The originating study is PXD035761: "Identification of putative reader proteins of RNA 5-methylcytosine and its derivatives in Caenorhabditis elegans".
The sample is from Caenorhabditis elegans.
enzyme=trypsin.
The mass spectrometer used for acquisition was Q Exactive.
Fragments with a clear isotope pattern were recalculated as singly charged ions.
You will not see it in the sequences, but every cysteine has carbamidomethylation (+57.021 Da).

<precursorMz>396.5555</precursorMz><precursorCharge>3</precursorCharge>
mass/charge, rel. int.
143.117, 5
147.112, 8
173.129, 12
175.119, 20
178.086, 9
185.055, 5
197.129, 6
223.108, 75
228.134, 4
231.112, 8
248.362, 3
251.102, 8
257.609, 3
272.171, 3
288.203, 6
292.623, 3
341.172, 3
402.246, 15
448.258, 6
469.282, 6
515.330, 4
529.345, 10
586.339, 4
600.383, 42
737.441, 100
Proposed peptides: {"SYSIHALQLR": "very strong, 99%"}
Chemical formula: C53H86N16O15
Bond coverage: 6 of 9
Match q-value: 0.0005
Protein match: NADAR domain-containing protein (sna-3, Q9GYR5)
Location: 95-104
Residues whose order the peaks leave open: S1-Y2, S3-I4, L7-Q8
Peak assignments: 175.12 (y1), 288.20 (y2), 529.35 (y4), 600.38 (y5), 737.44 (y6), 469.28 (y8(2+)), 251.10 (b2), 223.11 (a2)